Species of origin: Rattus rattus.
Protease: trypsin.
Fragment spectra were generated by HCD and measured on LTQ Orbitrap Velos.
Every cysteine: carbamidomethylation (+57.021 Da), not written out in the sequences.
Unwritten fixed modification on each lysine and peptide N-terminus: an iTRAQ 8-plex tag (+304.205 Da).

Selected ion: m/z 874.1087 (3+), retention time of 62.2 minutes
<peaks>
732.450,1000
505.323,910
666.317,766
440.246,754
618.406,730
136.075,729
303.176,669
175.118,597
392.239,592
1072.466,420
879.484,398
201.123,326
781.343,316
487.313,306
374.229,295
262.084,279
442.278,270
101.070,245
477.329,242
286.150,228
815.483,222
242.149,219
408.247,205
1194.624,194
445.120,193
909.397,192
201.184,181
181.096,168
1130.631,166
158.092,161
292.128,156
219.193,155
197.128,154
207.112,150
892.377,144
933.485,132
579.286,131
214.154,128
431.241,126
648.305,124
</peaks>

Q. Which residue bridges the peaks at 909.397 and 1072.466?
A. gap=163.069; residue=tyrosine (Y); residue mass=163.063

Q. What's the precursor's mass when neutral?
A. 2619.304 Da, obtained as 3 × (m/z − 1.00728).

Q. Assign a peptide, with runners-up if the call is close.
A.
* SLLNM(+15.99)LSDLQIYQDSFEQR [near certain, 99%]

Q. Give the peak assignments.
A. {"101.070": "immonium Q", "136.075": "immonium Y", "158.092": "y1-NH3", "175.118": "y1", "201.123": "internal-LS", "214.154": "internal-LQ-CO", "242.149": "internal-LQ", "262.084": "internal-NM(+15.99)", "286.150": "y2-NH3", "292.128": "internal-YQ", "303.176": "y2", "392.239": "b1", "477.329": "a2", "487.313": "b2-H2O", "505.323": "b2", "579.286": "y4", "618.406": "b3", "648.305": "y5-H2O", "666.317": "y5", "732.450": "b4", "781.343": "y6", "815.483": "b5-CH4SO", "879.484": "b5", "892.377": "y7-NH3", "909.397": "y7", "1072.466": "y8", "1130.631": "b8-CH4SO", "1194.624": "b8"}

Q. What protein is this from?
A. Cullin-4B (Cul4b, A6JMK5, Rattus norvegicus), residues 428 to 446.

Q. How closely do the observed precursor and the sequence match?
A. Taking 874.1125 as the calculated m/z, the error equals -4.4 ppm.